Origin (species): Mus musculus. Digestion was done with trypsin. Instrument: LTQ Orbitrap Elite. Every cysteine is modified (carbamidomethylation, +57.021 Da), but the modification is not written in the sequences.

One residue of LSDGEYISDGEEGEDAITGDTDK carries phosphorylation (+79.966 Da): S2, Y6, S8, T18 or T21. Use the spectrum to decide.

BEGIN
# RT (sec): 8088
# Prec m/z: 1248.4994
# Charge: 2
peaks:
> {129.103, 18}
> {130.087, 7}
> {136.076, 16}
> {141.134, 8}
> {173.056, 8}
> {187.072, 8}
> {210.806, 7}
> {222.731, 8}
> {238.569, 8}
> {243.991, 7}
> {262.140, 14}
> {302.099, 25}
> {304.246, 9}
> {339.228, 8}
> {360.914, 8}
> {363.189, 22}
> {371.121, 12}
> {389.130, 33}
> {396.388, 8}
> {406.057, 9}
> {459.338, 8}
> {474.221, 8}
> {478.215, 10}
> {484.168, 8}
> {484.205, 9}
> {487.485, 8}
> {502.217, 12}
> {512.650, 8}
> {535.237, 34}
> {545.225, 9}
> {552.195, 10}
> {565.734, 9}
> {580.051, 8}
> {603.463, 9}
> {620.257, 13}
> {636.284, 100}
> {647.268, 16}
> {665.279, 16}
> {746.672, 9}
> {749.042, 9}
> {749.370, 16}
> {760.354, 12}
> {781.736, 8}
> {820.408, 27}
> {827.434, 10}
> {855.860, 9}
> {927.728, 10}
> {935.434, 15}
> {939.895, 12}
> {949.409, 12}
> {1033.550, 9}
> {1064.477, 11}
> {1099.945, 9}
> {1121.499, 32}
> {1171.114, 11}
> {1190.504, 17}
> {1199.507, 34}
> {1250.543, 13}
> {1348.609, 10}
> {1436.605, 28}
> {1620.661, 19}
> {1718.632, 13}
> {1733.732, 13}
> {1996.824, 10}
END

Ion evidence (b6 at 665.279 and y16 at 1718.632) fits S8, not Y6. For b5 at 502.217, b6 at 665.279 and y16 at 1718.632, S8 gives a match and placement on S2 gives none. Evidence: y6 at 636.284, y11 at 1121.499 and y14 at 1436.605. Fits S8. Does not fit T18. The site is S8, that is, LSDGEYIS[+79.9663]DGEEGEDAITGDTDK.

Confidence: 99%
Peaks accounted for:
y2	262.140
y3	363.189
y4	478.215
y5	535.237
y6	636.284
y7	749.370
y8	820.408
y9	935.434
y10	1064.477
y11	1121.499
y12	1250.543
y14	1436.605
y16	1718.632
b5	502.217
b6	665.279
y1-H2O	129.103
y1-NH3	130.087
y16-H3PO4	1620.661
y17-H3PO4	1733.732
b5-H2O	484.205
b6-H2O	647.268
b7-H2O	760.354
a5	474.221
p-H3PO4++	1199.507
internal DG	173.056
internal GE	187.072
internal DGE	302.099
internal SDGE	389.130
imm(Y)	136.076